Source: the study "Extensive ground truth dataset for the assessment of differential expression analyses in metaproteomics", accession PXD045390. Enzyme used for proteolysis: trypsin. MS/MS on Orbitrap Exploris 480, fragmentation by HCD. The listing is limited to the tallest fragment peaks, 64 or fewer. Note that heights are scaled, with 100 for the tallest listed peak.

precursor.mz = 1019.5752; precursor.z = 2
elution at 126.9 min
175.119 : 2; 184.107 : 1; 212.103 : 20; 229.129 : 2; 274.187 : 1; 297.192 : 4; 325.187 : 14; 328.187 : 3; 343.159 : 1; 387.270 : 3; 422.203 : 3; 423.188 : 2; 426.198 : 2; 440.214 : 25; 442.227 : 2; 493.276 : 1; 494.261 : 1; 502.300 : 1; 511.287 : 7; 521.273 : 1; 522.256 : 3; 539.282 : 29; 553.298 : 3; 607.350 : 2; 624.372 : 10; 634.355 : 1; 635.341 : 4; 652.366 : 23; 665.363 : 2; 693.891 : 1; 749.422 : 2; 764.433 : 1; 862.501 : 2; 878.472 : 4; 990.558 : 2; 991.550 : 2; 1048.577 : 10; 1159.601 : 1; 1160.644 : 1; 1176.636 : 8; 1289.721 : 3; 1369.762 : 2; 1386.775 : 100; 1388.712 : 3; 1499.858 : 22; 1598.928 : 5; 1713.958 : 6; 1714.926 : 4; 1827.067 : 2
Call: PNIDVLPIQGINVYDIVR
Est. probability: 99%
Modified residues: none
Theoretical neutral mass: 2037.1259 Da
Precursor error: +4.9 ppm
Explained intensity: 93%
Bond coverage: 16 of 17
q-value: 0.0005
Residues the ladder does not order: P1-N2
Ions assigned:
175.119  y1
184.107  a2
212.103  b2
274.187  y2
297.192  a3
325.187  b3
328.187  IDV internal
343.159  NID internal
387.270  y3
422.203  b4-H2O
423.188  b4-NH3
440.214  b4
442.227  NIDV internal
502.300  y4
511.287  a5
521.273  b5-H2O
522.256  b5-NH3
539.282  b5
624.372  a6
634.355  b6-H2O
635.341  b6-NH3
652.366  b6
665.363  y5
693.891  y12(2+)
749.422  b7
764.433  y6
862.501  b8
878.472  y7
990.558  b9
991.550  y8
1048.577  y9
1159.601  y10-NH3
1176.636  y10
1289.721  y11
1386.775  y12
1499.858  y13
1598.928  y14
1713.958  y15